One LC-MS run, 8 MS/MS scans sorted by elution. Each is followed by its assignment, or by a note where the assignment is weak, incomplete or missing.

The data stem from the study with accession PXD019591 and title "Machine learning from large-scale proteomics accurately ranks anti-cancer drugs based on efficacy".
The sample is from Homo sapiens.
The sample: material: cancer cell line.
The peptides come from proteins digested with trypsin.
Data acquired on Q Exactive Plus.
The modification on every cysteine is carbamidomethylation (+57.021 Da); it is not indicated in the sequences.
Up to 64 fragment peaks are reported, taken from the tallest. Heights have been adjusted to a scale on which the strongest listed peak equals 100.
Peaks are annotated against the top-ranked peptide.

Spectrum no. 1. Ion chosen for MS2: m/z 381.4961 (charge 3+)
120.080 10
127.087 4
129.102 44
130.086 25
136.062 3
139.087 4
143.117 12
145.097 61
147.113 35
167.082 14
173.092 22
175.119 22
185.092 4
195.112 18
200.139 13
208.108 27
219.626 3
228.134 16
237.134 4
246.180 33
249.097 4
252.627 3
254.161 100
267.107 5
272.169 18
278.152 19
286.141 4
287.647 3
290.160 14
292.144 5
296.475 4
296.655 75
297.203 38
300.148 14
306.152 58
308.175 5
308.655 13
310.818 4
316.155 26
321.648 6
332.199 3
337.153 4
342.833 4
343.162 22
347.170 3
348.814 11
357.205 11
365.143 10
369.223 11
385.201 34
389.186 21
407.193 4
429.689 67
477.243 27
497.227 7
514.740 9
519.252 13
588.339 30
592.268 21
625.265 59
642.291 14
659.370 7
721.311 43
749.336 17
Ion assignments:
147.113	y1 +K
278.152	y2 +M
407.193	y3 +E
252.627	y4^2 +P
254.161	b2 +RP
385.201	b3 +M
129.102	y1-H2O
130.086	y1-NH3
389.186	y3-H2O
237.134	b2-NH3
357.205	a3
Best candidate: RPMSS(+79.97)PEMK (fair, 80%); else RPMS(+79.97)SPEMK (speculative, 15%)
Measured neutral mass: 1141.466 Da

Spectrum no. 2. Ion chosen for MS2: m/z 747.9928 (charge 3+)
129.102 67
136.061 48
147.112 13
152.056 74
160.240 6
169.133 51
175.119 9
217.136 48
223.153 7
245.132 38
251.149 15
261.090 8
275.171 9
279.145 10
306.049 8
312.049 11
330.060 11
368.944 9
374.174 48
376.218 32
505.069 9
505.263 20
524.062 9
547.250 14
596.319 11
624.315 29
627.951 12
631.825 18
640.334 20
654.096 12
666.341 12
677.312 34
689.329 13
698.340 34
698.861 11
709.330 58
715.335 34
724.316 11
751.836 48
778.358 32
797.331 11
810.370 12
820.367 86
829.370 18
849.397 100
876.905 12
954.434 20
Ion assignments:
147.112	y1 +K
275.171	y3 +GA
376.218	y4 +T
505.263	y5 +E
677.312	y7 +GD
778.358	y8 +T
849.397	y9 +A
245.132	b2 +LM
374.174	b3 +E
624.315	b5 +LH
810.370	b7 +GE
954.434	b9 +GS
129.102	y1-H2O
829.370	y18-H3PO4^2
820.367	b17-H3PO4^2
217.136	a2
596.319	a5
715.335	prec-H3PO4^3
251.149	internal LH
261.090	internal ME
Best candidate: LMELHGEGSSS(+79.97)GKATGDETGAK (tentative, 50%); else LMELHGEGSS(+79.97)SGKATGDETGAK (tentative, 45%); else LMELHGEGS(+79.97)SSGKATGDETGAK (speculative, 5%)
Measured neutral mass: 2240.957 Da

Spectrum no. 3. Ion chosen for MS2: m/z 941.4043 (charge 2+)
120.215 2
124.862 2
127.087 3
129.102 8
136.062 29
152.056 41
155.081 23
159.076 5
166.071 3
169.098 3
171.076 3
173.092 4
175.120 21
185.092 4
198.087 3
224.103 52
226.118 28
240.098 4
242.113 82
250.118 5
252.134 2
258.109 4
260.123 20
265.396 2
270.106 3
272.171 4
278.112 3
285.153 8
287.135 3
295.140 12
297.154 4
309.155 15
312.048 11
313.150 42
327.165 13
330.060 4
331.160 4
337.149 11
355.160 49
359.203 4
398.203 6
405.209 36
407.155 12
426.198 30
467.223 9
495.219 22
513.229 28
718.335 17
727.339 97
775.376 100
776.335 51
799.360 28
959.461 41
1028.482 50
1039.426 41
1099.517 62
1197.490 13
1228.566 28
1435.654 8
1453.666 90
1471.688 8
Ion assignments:
175.120	y1 +R
405.209	y3 +TE
775.376	y6 +PCI
959.461	y8 +PS
1197.490	y10 +AS(+79.97)
776.335	y14^2
159.076	b2 +AS
260.123	b3 +T
331.160	b4 +A
287.135	y2-NH3
1028.482	y9-H3PO4
1099.517	y10-H3PO4
1228.566	y11-H3PO4
1453.666	y14-H3PO4
727.339	y14-H3PO4^2
242.113	b3-H2O
313.150	b4-H2O
467.223	b6-H2O
127.087	internal PG-CO
155.081	internal PG
169.098	internal AP
173.092	internal TA
185.092	internal PS
226.118	internal APG
240.098	internal GAE-H2O
258.109	internal GAE
297.154	internal APGA
327.165	internal TAPG
355.160	internal PGAE
426.198	internal PGAEA
Best candidate: ASTAPGAEAS(+79.97)PSPCITER (good, 95%)
Modifications: phosphorylation on S10 | Mass error: -1.9 ppm | Matched intensity: 70% | Measured neutral mass: 1880.794 Da | Stretches of unproven order: A1-S2, P5-E8, A9-S10, P11-S12, P13-I15, T16-E17

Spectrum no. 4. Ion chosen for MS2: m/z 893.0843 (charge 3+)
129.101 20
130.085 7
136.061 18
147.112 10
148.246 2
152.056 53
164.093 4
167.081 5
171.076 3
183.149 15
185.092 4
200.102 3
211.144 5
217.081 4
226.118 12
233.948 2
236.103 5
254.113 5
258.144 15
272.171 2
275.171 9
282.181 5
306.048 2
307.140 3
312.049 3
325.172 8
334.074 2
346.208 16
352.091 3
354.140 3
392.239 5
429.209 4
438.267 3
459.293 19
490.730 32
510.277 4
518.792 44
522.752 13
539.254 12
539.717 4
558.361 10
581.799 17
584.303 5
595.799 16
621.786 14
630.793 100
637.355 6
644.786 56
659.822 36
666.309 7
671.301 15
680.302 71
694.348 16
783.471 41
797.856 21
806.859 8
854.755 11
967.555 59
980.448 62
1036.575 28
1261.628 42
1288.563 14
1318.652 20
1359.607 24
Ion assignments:
147.112	y1 +K
275.171	y2 +Q
346.208	y3 +A
459.293	y4 +L
558.361	y5 +V
783.471	y7 +PQ
392.239	y7^2
967.555	y9 +PS
659.822	y12^2 +PSS(+79.97)
217.081	b2 +TD
539.717	b9^2
1288.563	b11 +PI
644.786	b11^2
1359.607	b12 +A
680.302	b12^2
129.101	y1-H2O
130.085	y1-NH3
258.144	y2-NH3
1036.575	y10-H3PO4
518.792	y10-H3PO4^2
980.448	b9-H3PO4
490.730	b9-H3PO4^2
539.254	b10-H3PO4^2
595.799	b11-H3PO4^2
1261.628	b12-H3PO4
671.301	b12-H2O^2
806.859	b15-H3PO4^2
167.081	internal SP-H2O
183.149	internal PI-CO
185.092	internal SP
200.102	internal AQ
211.144	internal PI
226.118	internal PQ
282.181	internal PIA
352.091	internal PSS(+79.97)
438.267	internal PQVL
Best candidate: TDS(+79.97)QSVRHSPIAPSS(+79.97)PSPQVLAQK (tentative, 50%); else TDSQSVRHS(+79.97)PIAPSS(+79.97)PSPQVLAQK (speculative, 25%); else TDSQS(+79.97)VRHSPIAPSS(+79.97)PSPQVLAQK (speculative, 10%); else T(+79.97)DSQSVRHSPIAPSS(+79.97)PSPQVLAQK (speculative, 10%)
Measured neutral mass: 2676.231 Da

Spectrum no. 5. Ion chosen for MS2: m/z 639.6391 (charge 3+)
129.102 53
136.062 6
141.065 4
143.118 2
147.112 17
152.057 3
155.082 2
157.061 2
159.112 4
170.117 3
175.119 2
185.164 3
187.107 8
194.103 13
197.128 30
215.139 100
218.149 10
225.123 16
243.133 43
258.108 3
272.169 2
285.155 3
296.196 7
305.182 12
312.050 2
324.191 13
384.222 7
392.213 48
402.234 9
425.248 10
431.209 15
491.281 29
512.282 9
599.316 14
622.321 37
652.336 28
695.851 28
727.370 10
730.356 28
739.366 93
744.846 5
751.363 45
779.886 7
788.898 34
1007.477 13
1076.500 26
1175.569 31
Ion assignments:
147.112	y1 +K
218.149	y2 +A
305.182	y3 +S
392.213	y4 +S
491.281	y5 +V
622.321	y6 +M
751.363	y7 +E
1007.477	y10 +GAQ
744.846	y14^2
243.133	b2 +EL
129.102	y1-H2O
431.209	y8-H2O^2
1076.500	y11-H3PO4
1175.569	y12-H3PO4
652.336	y13-H3PO4^2
695.851	y14-H3PO4^2
739.366	y15-H3PO4^2
788.898	y16-H3PO4^2
225.123	b2-H2O
324.191	b3-H2O
215.139	a2
159.112	internal VS-CO
187.107	internal VS
258.108	internal QE
402.234	internal VSSK
Best candidate: ELVSSKVS(+79.97)GAQEMVSSAK (firm, 98%)
Modifications: phosphorylation on S8 | Mass error: -0.4 ppm | Matched intensity: 81% | Measured neutral mass: 1915.895 Da | Stretches of unproven order: E1-L2, V3-S4, S5-S8, G9-Q11

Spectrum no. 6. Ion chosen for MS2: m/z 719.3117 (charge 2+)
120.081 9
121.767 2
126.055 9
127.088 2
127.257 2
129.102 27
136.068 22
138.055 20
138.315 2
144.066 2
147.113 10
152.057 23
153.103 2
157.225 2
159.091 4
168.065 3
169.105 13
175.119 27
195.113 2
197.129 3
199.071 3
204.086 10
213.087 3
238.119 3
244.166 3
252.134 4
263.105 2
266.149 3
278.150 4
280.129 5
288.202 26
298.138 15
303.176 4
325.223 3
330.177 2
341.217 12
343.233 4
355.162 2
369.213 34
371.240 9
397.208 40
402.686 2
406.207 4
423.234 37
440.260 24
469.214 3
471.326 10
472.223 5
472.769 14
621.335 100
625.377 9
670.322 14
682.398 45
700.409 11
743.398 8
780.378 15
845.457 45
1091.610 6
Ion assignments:
175.119	y1 +R
288.202	y2 +I
469.214	y3 +T(+79.97)
199.071	b2 +(-17.03)-QS
298.138	b3 +V
397.208	b4 +V
371.240	y3-H3PO4
700.409	y7-H3PO4
780.378	y7-H2O
472.223	y8-H3PO4^2
280.129	b3-H2O
369.213	a4
670.322	prec-H3PO4^2
330.177	internal GGKS
Best candidate: (-17.03)-QSVVY(+79.97)GGKST(+79.97)IR (good, 85%); else (-17.03)-QSVVYGGKS(+79.97)T(+79.97)IR (speculative, 10%)
Modifications: cyclisation to pyroglutamate on the N-terminus, phosphorylation on Y5 and phosphorylation on T10 | Mass error: -0.9 ppm | Matched intensity: 29% | Measured neutral mass: 1436.609 Da | Stretches of unproven order: Q1-S2, Y5-S9

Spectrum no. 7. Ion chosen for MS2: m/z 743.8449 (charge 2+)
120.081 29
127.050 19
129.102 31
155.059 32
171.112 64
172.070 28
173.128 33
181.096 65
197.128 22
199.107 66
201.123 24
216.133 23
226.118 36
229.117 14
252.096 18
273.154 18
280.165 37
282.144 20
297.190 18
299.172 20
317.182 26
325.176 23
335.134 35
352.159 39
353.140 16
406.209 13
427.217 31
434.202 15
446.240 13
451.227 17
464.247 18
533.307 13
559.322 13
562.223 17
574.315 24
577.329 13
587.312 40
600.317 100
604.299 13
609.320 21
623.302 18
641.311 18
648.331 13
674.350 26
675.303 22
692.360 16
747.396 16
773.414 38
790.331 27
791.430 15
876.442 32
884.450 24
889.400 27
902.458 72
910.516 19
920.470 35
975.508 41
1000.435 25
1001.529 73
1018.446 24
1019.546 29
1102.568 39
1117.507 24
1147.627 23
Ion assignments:
562.223	y4
675.303	y5 +L
790.331	y6 +D
889.400	y7 +V
1018.446	y8 +E
1117.507	y9 +V
172.070	b2 +GN
129.102	y1-H2O
216.133	y2-H3PO4
317.182	y3-H3PO4
464.247	y4-H3PO4
577.329	y5-H3PO4
692.360	y6-H3PO4
791.430	y7-H3PO4
920.470	y8-H3PO4
1000.435	y8-H2O
609.320	y11-H3PO4^2
252.096	b3-NH3
352.159	b4-H2O
353.140	b4-NH3
451.227	b5-H2O
427.217	internal PTVE
641.311	internal PTVEVD
120.081	imm. F
Best candidate: GNPTVEVDLFTS(+79.97)K (good, 95%)
Modifications: phosphorylation on S12 | Mass error: +0.0 ppm | Matched intensity: 31% | Measured neutral mass: 1485.675 Da | Stretches of unproven order: G1-N2, P3-T4, F10-K13

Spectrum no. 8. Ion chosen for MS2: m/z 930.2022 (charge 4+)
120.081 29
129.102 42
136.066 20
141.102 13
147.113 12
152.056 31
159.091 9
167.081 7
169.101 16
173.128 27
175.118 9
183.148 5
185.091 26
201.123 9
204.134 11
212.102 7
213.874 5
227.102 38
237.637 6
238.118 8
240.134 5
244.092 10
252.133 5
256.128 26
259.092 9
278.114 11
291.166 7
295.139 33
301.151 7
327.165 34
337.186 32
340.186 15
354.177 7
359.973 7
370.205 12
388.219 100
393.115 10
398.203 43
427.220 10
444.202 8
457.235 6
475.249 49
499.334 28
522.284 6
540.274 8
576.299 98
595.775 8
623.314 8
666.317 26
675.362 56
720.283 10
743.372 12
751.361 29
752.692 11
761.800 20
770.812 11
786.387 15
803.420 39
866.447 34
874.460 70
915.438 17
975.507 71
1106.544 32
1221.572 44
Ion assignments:
147.113	y1 +K
204.134	y2 +G
291.166	y3 +S
388.219	y4 +P
475.249	y5 +S
576.299	y6 +T
675.362	y7 +V
803.420	y8 +Q
874.460	y9 +A
975.507	y10 +T
1106.544	y11 +M
1221.572	y12 +D
256.128	b3 +APS
540.274	b6 +VAN
915.438	b17^2
752.692	b21^3
129.102	y1-H2O
370.205	y4-H2O
457.235	y5-H2O
786.387	y8-NH3
666.317	y13-H2O^2
238.118	b3-H2O
337.186	b4-H2O
866.447	b17-H3PO4^2
141.102	a2
167.081	internal PS-H2O
173.128	internal LS-CO
185.091	internal PS
201.123	internal LS
227.102	internal PE
244.092	internal QD
301.151	internal TAQ
340.186	internal IPE
427.220	internal PEIS
Best candidate: APSVANVGS(+79.97)HCDLSLKIPEISIQDMTAQVTSPSGK (tentative, 55%); else APSVANVGSHCDLS(+79.97)LKIPEISIQDMTAQVTSPSGK (speculative, 30%)
Measured neutral mass: 3716.780 Da